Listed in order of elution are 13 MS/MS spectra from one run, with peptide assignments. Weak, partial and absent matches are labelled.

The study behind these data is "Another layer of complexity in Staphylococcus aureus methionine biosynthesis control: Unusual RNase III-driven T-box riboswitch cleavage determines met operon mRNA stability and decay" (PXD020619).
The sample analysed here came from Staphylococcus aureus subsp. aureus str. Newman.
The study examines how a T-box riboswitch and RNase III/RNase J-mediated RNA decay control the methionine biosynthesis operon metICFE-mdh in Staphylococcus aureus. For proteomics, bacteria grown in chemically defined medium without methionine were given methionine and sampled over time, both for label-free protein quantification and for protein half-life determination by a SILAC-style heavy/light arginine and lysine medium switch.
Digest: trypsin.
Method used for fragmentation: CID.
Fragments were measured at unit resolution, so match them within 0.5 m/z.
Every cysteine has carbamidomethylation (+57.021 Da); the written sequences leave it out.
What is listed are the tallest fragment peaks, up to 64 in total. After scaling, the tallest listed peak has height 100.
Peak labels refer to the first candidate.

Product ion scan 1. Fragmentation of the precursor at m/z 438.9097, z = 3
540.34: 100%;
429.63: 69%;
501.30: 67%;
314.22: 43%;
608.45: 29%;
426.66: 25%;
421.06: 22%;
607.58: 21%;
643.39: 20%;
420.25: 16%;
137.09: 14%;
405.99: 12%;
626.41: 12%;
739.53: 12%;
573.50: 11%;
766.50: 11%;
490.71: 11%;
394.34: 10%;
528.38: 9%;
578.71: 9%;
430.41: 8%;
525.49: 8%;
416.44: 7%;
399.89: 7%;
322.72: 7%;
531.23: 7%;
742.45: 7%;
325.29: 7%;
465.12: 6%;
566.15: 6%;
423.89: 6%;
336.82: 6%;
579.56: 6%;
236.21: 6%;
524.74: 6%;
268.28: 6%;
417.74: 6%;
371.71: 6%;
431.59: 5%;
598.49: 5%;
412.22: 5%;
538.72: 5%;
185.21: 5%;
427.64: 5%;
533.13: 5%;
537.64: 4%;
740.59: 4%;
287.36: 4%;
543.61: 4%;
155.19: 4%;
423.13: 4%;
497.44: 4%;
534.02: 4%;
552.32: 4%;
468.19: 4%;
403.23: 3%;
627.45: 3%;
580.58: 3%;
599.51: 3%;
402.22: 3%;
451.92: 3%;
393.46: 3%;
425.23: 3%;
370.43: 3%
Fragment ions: 185.21 -> y1; 236.21 -> b2; 287.36 -> b5^2; 314.22 -> y2; 336.82 -> b6^2; 394.34 -> b7^2; 405.99 -> y10^3; 490.71 -> y8^2; 501.30 -> b9^2; 528.38 -> y4; 540.34 -> y9^2; 573.50 -> b5; 608.45 -> y10^2; 626.41 -> y5-NH3; 627.45 -> y5-NH3 M+1; 643.39 -> y5; 742.45 -> y6
Candidate peptides:
1. VK[Label:13C(6)15N(2)]VTHVDVDER[Label:13C(6)15N(4)] 0.99
Explained intensity: 48%
Backbone bonds with an ion: 8 of 10
Observed mass: 1313.707 Da

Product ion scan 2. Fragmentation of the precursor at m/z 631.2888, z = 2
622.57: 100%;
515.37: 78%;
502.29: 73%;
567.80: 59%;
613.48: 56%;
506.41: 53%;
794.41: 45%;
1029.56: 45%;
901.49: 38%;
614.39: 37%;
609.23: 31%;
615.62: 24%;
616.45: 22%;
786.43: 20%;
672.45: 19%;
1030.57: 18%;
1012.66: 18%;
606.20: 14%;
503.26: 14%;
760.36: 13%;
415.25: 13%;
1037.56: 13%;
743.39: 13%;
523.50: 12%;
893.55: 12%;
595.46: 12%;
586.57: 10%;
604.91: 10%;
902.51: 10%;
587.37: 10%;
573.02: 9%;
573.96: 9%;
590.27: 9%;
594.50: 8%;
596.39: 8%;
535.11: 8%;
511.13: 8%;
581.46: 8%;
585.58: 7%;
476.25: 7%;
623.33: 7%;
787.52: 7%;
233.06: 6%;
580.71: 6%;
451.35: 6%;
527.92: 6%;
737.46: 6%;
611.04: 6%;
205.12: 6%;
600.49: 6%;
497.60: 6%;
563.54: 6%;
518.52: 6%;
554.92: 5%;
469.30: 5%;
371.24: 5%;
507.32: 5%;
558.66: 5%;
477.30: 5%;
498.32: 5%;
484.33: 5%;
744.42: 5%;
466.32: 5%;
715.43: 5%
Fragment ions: 205.12 -> a2; 233.06 -> b2; 415.25 -> y3; 451.35 -> y8^2; 476.25 -> b4; 484.33 -> y4-H2O; 502.29 -> y4; 503.26 -> y4 M+1; 515.37 -> y9^2; 580.71 -> y10^2; 590.27 -> b5; 622.57 -> parent-H2O^2; 672.45 -> y6; 743.39 -> b7-NH3; 744.42 -> b7-NH3 M+1; 760.36 -> b7; 786.43 -> y7; 787.52 -> y7 M+1; 901.49 -> y8; 902.51 -> y8 M+1; 1029.56 -> y9; 1030.57 -> y9 M+1
Candidate peptides:
1. TMQDNGISTER[Label:13C(6)15N(4)] 0.99
Explained intensity: 46%
Backbone bonds with an ion: 7 of 10
Observed mass: 1260.563 Da

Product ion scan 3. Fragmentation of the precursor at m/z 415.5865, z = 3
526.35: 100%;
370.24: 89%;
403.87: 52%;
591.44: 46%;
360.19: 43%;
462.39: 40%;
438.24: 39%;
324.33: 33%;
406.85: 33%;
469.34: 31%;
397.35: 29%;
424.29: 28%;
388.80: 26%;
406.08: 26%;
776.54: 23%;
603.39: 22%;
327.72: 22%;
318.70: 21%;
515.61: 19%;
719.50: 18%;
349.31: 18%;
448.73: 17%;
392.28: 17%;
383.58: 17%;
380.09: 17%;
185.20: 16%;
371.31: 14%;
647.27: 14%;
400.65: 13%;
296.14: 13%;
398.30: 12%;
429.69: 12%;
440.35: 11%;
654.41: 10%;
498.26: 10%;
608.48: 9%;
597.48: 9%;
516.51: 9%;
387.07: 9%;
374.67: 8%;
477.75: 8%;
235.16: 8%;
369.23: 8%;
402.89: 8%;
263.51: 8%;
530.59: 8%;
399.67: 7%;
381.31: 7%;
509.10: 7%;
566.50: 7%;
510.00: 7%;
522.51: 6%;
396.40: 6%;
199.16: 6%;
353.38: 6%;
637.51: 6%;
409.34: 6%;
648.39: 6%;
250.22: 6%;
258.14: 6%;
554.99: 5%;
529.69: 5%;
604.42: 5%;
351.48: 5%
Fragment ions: 185.20 -> y1; 235.16 -> y4^2; 250.22 -> b2; 296.14 -> b5^2; 327.72 -> y6^2; 349.31 -> b3; 360.19 -> b6^2; 370.24 -> y3; 371.31 -> y3 M+1; 388.80 -> b7^2; 392.28 -> y7^2; 438.24 -> b8^2; 448.73 -> y8^2; 462.39 -> b4; 469.34 -> y4; 498.26 -> y9^2; 526.35 -> y5; 554.99 -> y10^2; 591.44 -> b5; 654.41 -> y6; 719.50 -> b6; 776.54 -> b7
Candidate peptides:
1. K[Label:13C(6)15N(2)]LVIEQGVNAR[Label:13C(6)15N(4)] 0.99
Explained intensity: 53%
Backbone bonds with an ion: 9 of 10
Observed mass: 1243.738 Da

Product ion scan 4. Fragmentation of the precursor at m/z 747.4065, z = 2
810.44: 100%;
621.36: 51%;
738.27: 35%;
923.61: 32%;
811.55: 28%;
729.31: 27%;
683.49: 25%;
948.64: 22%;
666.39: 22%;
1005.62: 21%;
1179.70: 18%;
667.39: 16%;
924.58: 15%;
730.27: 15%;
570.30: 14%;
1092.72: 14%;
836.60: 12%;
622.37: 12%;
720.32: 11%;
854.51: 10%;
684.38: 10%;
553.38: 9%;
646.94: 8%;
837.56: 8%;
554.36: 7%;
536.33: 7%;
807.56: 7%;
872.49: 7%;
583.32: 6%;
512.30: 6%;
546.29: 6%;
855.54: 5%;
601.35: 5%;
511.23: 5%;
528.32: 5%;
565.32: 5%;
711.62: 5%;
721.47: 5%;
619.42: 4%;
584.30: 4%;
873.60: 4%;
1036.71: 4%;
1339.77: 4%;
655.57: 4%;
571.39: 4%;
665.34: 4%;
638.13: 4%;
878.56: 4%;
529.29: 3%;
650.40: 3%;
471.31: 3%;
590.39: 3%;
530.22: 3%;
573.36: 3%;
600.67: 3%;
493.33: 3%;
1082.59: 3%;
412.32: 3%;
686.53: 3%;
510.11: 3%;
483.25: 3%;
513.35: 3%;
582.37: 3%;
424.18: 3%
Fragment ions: 412.32 -> y4; 471.31 -> b5-H2O; 528.32 -> b6-H2O; 546.29 -> b6; 590.39 -> y12^2; 646.94 -> y13^2; 948.64 -> y9; 1005.62 -> y10; 1082.59 -> b11; 1092.72 -> y11; 1179.70 -> y12; 1339.77 -> b14
Candidate peptides:
1. SNISSGPLPTQSAVK[Label:13C(6)15N(2)] 0.99
Explained intensity: 16%
Backbone bonds with an ion: 7 of 14
Observed mass: 1492.798 Da

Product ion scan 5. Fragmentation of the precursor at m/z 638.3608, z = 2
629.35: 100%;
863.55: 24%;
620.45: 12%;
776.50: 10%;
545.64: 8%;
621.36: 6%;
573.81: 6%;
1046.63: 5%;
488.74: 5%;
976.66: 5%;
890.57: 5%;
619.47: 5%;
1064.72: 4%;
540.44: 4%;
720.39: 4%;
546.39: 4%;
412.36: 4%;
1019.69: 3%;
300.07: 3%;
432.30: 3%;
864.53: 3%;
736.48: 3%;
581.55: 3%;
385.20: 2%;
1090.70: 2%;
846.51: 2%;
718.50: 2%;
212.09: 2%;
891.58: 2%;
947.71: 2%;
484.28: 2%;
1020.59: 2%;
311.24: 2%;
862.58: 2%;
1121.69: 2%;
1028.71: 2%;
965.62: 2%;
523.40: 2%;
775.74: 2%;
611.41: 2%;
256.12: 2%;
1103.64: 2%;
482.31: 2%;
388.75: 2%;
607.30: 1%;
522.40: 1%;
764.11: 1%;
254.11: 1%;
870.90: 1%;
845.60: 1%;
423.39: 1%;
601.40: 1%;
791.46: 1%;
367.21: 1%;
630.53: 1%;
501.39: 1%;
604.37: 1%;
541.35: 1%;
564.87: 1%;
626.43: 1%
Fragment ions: 212.09 -> y2; 311.24 -> y3; 412.36 -> y4; 432.30 -> y8^2; 540.44 -> y5; 541.35 -> y5 M+1; 545.64 -> y10^2; 573.81 -> y11^2; 619.47 -> b6-H2O; 620.45 -> b6-NH3; 629.35 -> parent-H2O^2; 718.50 -> b7-H2O; 736.48 -> b7; 776.50 -> y7; 863.55 -> y8; 864.53 -> b8; 976.66 -> y9; 1046.63 -> b10-H2O; 1064.72 -> b10; 1121.69 -> b11
Candidate peptides:
1. EGLLSHVQTVGK[Label:13C(6)15N(2)] 0.99
Explained intensity: 71%
Backbone bonds with an ion: 10 of 11
Observed mass: 1274.707 Da

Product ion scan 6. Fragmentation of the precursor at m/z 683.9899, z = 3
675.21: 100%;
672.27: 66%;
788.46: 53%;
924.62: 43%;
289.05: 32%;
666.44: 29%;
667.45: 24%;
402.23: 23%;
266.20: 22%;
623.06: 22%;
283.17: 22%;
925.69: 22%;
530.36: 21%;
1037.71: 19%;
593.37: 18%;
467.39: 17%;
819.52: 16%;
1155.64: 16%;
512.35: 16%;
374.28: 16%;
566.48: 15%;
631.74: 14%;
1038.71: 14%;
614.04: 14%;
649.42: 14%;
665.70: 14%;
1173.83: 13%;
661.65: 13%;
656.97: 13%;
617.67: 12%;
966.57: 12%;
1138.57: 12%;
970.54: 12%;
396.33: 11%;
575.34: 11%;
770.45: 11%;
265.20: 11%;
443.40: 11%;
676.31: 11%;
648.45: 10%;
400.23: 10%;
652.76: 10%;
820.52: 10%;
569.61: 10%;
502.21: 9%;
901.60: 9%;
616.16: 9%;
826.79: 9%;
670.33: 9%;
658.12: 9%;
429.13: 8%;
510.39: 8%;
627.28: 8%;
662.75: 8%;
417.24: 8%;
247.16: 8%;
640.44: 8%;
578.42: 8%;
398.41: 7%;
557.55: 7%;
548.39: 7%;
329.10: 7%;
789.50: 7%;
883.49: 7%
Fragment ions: 266.20 -> y2-H2O; 398.41 -> y3; 467.39 -> b4; 502.21 -> y8^2; 512.35 -> y4; 566.48 -> b10-H2O^2; 575.34 -> b10^2; 578.42 -> b5-H2O; 623.06 -> b11-H2O^2; 631.74 -> b11^2; 670.33 -> y11^2; 675.21 -> y5; 676.31 -> y5 M+1; 788.46 -> y6; 789.50 -> y6 M+1; 826.79 -> b14^2; 883.49 -> y7-H2O; 901.60 -> y7
Candidate peptides:
1. TK[Label:13C(6)15N(2)]NDEDYSSTILYNNEK[Label:13C(6)15N(2)] 0.99
Explained intensity: 33%
Backbone bonds with an ion: 8 of 16
Observed mass: 2048.948 Da

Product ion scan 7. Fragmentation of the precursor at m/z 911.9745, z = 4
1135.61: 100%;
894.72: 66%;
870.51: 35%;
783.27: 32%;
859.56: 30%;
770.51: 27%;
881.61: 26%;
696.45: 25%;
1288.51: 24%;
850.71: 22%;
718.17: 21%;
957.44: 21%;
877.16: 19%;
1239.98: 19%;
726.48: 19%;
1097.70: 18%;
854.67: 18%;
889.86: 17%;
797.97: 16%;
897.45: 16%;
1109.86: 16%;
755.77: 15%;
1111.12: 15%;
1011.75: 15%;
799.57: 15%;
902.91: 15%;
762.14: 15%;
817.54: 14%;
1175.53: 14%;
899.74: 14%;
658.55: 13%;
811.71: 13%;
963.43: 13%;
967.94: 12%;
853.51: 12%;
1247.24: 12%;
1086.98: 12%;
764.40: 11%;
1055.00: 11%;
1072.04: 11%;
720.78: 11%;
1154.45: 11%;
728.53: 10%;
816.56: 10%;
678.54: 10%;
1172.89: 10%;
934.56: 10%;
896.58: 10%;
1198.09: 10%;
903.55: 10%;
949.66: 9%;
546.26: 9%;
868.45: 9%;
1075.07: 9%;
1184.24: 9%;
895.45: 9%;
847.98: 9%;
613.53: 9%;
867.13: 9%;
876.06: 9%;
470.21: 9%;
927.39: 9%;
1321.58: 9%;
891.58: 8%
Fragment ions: 470.21 -> b5; 613.53 -> y5; 728.53 -> y6; 799.57 -> y7; 870.51 -> y8; 894.72 -> y25^3; 957.44 -> y9; 963.43 -> b9; 1075.07 -> b19^2; 1135.61 -> b32^3; 1288.51 -> b24^2
Candidate peptides:
1. VAVEALHENSQK[Label:13C(6)15N(2)]VENK[Label:13C(6)15N(2)]NEIAQVGAISAADEEIGR[Label:13C(6)15N(4)] 0.99
Explained intensity: 29%
Backbone bonds with an ion: 10 of 33
Observed mass: 3643.869 Da

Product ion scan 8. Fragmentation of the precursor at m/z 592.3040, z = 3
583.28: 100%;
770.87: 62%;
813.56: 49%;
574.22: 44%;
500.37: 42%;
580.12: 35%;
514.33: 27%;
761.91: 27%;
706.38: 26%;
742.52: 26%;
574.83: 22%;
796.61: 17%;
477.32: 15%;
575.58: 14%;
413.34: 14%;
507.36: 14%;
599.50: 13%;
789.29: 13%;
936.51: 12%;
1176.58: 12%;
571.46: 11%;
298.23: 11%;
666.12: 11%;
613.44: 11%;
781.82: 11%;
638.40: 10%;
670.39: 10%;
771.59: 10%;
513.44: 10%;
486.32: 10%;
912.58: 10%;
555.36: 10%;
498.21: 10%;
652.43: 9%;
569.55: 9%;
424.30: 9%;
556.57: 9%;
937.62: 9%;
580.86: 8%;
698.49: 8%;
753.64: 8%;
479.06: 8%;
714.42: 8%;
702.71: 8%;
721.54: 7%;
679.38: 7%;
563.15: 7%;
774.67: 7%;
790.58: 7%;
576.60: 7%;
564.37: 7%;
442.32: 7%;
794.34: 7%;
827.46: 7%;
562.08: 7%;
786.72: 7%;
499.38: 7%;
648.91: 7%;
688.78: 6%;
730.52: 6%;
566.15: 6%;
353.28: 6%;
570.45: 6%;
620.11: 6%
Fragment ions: 298.23 -> y2; 479.06 -> b4; 500.37 -> y4; 574.22 -> b5-H2O; 580.12 -> b10-H2O^2; 583.28 -> y10-H2O^2; 599.50 -> y5; 638.40 -> b11^2; 648.91 -> y11^2; 688.78 -> b12^2; 706.38 -> y12^2; 721.54 -> b6; 730.52 -> b13-H2O^2; 770.87 -> y13^2; 1176.58 -> b10
Candidate peptides:
1. AYEDLEK[Label:13C(6)15N(2)]DGFVTTIR[Label:13C(6)15N(4)] 0.99
Explained intensity: 41%
Backbone bonds with an ion: 8 of 14
Observed mass: 1773.890 Da

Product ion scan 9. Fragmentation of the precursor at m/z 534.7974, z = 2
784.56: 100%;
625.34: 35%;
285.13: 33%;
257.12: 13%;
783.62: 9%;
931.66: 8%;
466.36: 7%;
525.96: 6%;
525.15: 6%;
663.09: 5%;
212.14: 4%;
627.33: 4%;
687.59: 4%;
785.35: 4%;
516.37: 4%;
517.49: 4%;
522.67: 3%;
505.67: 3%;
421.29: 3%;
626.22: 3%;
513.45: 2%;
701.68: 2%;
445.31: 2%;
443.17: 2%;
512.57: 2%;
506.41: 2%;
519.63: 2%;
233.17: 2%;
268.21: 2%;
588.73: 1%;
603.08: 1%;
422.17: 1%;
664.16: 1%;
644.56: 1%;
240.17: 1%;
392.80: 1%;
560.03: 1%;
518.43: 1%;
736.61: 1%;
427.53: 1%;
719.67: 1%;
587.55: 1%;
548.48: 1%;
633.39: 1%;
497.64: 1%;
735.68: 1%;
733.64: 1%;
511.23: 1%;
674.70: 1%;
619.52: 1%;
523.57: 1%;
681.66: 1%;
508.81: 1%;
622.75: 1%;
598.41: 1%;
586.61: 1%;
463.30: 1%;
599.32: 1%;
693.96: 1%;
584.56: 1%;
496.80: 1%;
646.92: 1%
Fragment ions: 257.12 -> a2; 285.13 -> b2; 445.31 -> y3; 466.36 -> y7^2; 525.96 -> parent-H2O^2; 687.59 -> y5; 784.56 -> y6; 931.66 -> y7
Candidate peptides:
1. HFPIELFR[Label:13C(6)15N(4)] 0.95
Explained intensity: 55%
Backbone bonds with an ion: 4 of 7
Observed mass: 1067.580 Da

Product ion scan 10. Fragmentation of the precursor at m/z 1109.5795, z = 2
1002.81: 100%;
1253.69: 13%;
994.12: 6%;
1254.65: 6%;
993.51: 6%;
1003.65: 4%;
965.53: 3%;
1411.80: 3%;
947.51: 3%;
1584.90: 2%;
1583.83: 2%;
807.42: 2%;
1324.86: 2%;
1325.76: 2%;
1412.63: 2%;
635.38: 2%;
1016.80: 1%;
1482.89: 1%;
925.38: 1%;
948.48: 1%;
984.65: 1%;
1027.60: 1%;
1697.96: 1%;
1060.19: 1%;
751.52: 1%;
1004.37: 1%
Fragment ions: 807.42 -> b8; 947.51 -> b10-H2O; 948.48 -> b10-H2O M+1; 965.53 -> b10; 993.51 -> y19-H2O^2; 1002.81 -> y19^2; 1027.60 -> y9; 1253.69 -> y11; 1254.65 -> y11 M+1; 1411.80 -> y13; 1412.63 -> y13 M+1; 1583.83 -> y15; 1584.90 -> y15 M+1
Candidate peptides:
1. VDPPILTASAPEGTSELFHTK[Label:13C(6)15N(2)] 0.90
Explained intensity: 85%
Backbone bonds with an ion: 5 of 20
Observed mass: 2217.144 Da

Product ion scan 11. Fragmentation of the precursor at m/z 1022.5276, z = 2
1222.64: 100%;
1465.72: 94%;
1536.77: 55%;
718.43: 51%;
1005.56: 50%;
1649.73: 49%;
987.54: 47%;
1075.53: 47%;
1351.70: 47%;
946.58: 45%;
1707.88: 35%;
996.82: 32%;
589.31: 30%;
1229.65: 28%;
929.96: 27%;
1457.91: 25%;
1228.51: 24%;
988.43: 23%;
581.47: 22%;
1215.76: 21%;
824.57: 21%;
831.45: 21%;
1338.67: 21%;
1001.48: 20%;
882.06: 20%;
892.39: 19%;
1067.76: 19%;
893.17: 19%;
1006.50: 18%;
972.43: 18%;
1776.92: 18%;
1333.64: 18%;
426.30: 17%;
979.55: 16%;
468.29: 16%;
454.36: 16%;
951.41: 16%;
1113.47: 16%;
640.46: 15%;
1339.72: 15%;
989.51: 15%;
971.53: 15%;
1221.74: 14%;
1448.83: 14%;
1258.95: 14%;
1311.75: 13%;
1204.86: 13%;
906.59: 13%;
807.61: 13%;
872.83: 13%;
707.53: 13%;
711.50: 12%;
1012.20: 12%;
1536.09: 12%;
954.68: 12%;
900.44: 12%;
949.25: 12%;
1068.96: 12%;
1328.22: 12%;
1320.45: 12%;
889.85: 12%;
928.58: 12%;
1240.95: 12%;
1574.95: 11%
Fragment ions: 454.36 -> y4; 640.46 -> y6; 900.44 -> y8; 987.54 -> y9; 988.43 -> y9 M+1; 1228.51 -> y11
Candidate peptides:
1. ISELCNVQISIFSVGPDR[Label:13C(6)15N(4)] 0.25
2. something unlisted 0.75
Observed mass: 2043.041 Da

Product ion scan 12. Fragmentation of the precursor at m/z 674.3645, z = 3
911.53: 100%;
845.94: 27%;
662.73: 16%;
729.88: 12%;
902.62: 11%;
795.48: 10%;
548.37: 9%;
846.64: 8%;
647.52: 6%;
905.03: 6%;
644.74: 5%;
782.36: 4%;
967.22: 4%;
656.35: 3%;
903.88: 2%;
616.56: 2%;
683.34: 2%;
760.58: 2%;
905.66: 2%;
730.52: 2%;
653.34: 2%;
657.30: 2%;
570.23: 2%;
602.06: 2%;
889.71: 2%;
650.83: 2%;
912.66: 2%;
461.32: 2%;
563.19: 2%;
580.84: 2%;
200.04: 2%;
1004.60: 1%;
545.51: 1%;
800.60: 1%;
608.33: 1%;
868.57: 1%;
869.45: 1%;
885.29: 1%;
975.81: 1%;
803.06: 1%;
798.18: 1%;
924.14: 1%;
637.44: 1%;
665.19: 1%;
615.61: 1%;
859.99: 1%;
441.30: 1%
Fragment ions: 729.88 -> y13^2; 795.48 -> y14^2; 845.94 -> y15^2; 902.62 -> y16-H2O^2; 911.53 -> y16^2
Candidate peptides:
1. AQMTMVQAINDALK[Label:13C(6)15N(2)]TELK[Label:13C(6)15N(2)] 0.90
Explained intensity: 59%
Backbone bonds with an ion: 4 of 17
Observed mass: 2020.072 Da

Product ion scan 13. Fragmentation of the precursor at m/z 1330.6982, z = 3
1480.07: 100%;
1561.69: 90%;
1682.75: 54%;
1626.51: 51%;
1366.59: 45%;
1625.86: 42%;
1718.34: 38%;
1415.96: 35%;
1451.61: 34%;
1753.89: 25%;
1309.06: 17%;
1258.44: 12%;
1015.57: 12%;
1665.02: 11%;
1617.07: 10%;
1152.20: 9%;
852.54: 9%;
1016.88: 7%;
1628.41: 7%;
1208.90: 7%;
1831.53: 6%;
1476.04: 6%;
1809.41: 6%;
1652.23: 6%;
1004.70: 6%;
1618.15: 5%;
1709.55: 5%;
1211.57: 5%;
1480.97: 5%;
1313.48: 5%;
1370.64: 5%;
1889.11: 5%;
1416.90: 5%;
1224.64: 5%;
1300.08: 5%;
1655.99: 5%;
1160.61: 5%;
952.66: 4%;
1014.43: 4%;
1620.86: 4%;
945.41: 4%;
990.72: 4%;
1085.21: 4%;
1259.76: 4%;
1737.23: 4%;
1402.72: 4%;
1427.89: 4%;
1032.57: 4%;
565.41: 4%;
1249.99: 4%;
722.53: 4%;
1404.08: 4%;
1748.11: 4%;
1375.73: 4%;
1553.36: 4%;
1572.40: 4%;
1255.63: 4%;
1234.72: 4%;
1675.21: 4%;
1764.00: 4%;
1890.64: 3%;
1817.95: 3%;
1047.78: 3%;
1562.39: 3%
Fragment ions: 565.41 -> y5; 852.54 -> b8-NH3; 1014.43 -> b9-H2O; 1015.57 -> b9-NH3; 1032.57 -> b9; 1152.20 -> y21^2; 1160.61 -> b11; 1208.90 -> y22^2; 1234.72 -> y11-NH3; 1258.44 -> y23^2; 1259.76 -> b12; 1309.06 -> y24^2; 1366.59 -> y25^2; 1415.96 -> y26^2; 1427.89 -> b27^2; 1451.61 -> y27^2; 1480.07 -> y28^2; 1561.69 -> y29^2; 1617.07 -> y30-H2O^2; 1625.86 -> y30^2; 1655.99 -> b31^2; 1682.75 -> y31^2; 1718.34 -> y32^2; 1753.89 -> y33^2; 1889.11 -> y17
Candidate peptides:
1. ENIQAALEYGAVDTVIDAIDTIVTSK[Label:13C(6)15N(2)]DNQTIDAIPVR[Label:13C(6)15N(4)] 0.99
Explained intensity: 71%
Backbone bonds with an ion: 17 of 36
Observed mass: 3989.073 Da